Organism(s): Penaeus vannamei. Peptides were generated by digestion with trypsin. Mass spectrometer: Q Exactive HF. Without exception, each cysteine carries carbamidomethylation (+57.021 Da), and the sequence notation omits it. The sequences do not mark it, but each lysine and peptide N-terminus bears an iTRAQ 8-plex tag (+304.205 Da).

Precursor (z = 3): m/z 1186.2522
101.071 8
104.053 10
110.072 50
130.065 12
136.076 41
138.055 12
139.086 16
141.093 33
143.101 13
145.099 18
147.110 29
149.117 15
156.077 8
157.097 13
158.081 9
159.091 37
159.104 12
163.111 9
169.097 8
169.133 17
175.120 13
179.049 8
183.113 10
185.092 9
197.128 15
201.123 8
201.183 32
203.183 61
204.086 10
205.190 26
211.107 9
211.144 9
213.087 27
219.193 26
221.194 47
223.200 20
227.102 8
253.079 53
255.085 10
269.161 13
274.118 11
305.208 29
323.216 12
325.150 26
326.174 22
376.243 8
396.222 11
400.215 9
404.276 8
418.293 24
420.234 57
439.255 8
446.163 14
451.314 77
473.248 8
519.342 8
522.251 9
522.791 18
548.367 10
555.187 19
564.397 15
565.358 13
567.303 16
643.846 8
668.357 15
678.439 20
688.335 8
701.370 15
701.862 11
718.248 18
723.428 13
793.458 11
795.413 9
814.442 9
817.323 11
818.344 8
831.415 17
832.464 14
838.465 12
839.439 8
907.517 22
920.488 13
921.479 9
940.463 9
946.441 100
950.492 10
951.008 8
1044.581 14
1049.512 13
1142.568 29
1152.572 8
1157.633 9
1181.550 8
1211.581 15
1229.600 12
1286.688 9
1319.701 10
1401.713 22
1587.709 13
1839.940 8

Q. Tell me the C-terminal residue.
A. Lysine (K)

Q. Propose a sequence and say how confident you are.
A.
- DFTYDPVSWGDMPDLINELHNDNIK: 99%

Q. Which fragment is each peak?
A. {"104.053": "immonium M", "110.072": "immonium H", "136.076": "immonium Y", "159.091": "immonium W", "305.208": "intact tag", "420.234": "b1", "439.255": "int. PDLI", "446.163": "int. SWGD", "451.314": "y1", "522.791": "y6^2+", "564.397": "y2", "567.303": "b2", "643.846": "y8^2+", "668.357": "b3", "678.439": "y3", "793.458": "y4", "831.415": "b4", "907.517": "y5", "946.441": "b5", "1044.581": "y6", "1142.568": "b7", "1157.633": "y7", "1211.581": "b8-H2O", "1229.600": "b8", "1286.688": "y8", "1587.709": "b11"}

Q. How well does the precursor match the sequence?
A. Against the calculated m/z of 1186.2553, the error is -2.6 ppm.

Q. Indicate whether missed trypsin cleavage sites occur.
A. Count: 0.

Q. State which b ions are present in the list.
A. b1, b2, b3, b4, b5, b7, b8 and b11.

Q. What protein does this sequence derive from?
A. Alpha glucosidase (glu, Q9NFY8), residues 357 to 381.